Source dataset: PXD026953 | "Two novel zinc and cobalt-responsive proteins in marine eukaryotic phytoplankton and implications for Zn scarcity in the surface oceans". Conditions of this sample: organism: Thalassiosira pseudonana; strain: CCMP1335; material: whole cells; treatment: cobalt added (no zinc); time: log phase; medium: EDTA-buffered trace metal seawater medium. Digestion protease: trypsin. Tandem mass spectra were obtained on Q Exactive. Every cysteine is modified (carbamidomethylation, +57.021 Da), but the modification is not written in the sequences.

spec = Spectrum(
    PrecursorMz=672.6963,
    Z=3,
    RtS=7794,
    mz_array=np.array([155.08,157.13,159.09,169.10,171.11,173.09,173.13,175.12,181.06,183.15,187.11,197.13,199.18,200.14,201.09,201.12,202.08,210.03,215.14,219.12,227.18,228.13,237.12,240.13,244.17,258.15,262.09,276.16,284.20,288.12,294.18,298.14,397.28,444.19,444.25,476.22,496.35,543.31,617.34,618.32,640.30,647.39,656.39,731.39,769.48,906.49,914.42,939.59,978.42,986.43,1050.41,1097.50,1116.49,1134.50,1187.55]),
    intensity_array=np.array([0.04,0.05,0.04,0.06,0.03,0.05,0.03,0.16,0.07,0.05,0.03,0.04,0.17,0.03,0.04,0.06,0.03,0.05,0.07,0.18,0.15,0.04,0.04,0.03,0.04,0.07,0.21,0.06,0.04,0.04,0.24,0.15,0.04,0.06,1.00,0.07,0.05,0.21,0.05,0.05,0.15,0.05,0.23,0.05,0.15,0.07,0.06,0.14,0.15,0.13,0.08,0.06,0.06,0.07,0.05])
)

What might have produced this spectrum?
  NM[+15.9949]ITGSATADVGLLLVPAEK [high, 99%]

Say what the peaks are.
276.16 y2 | 444.25 y4 | 543.31 y5 | 656.39 y6 | 769.48 y7 | 939.59 y9 | 262.09 b2 | 476.22 b4 | 978.42 b10 | 1134.50 b12 | 258.15 y2-H2O | 1116.49 b12-H2O | 155.08 AT-H2O internal | 169.10 PA internal | 171.11 GL internal | 173.09 AT internal | 197.13 VP internal | 199.18 LL-CO internal | 201.09 AE internal | 215.14 IT internal | 227.18 LL internal | 284.20 GLL internal | 288.12 TAD internal | 298.14 PAE internal | 397.28 GLLL internal

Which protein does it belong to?
Translation elongation factor alpha (THAPSDRAFT_41829, B8C995, Thalassiosira pseudonana), residues 100 to 119; it is shared, with other genes numbering 2.

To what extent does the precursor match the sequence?
The mass error is +3.1 ppm, as the calculated m/z is 672.6942.